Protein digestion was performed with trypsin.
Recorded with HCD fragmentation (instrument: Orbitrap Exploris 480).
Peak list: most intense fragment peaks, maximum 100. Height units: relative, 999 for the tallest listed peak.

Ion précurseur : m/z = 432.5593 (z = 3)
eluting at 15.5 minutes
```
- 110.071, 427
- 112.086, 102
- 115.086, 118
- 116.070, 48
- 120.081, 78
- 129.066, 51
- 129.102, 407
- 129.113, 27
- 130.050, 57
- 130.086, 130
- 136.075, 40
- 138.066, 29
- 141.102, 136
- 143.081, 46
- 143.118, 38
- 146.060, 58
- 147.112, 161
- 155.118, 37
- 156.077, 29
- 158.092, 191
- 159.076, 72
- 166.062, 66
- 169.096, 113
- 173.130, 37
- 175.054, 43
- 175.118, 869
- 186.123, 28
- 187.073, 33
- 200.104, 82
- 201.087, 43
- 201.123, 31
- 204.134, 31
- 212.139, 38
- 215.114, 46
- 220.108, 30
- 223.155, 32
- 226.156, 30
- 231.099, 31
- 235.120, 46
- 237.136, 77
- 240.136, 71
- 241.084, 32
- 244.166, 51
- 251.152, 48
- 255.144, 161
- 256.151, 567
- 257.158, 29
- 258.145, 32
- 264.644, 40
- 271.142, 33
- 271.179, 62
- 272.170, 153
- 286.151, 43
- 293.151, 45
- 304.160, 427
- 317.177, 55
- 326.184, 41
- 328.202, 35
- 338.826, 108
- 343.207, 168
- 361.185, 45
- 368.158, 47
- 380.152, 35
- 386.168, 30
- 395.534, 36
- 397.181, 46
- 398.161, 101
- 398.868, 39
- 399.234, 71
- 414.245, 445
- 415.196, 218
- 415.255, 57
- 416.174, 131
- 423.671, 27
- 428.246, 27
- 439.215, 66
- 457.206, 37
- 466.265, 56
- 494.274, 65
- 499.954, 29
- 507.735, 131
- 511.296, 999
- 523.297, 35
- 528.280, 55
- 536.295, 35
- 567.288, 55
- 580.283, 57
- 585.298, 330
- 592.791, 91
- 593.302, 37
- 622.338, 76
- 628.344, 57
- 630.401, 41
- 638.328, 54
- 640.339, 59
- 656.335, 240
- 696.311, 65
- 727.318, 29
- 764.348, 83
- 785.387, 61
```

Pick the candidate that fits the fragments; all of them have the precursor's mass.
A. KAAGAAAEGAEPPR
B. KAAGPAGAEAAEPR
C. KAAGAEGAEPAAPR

C fits best.

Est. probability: 0.99
Ion assignments: 112.086 [immonium R-NH3]; 115.086 [int. AA-CO]; 129.066 [int. AG]; 129.113 [immonium R]; 141.102 [int. PA-CO]; 143.081 [int. AA]; 158.092 [y1-NH3]; 159.076 [int. EG-CO]; 169.096 [int. PA]; 175.118 [y1]; 187.073 [int. EG]; 200.104 [int. AAG]; 201.087 [int. AE]; 240.136 [int. PAA]; 255.144 [y2-NH3]; 256.151 [y5(2+)]; 264.644 [b6(2+)]; 271.179 [b3]; 272.170 [y2]; 293.151 [b7(2+)]; 326.184 [y3-NH3]; 328.202 [b4]; 343.207 [y3]; 399.234 [b5]; 414.245 [y4]; 494.274 [y5-NH3]; 511.296 [y5]; 528.280 [b6]; 567.288 [b7-H2O]; 585.298 [b7]; 622.338 [y6-H2O]; 628.344 [a8]; 638.328 [b8-H2O]; 640.339 [y6]; 656.335 [b8]; 785.387 [b9]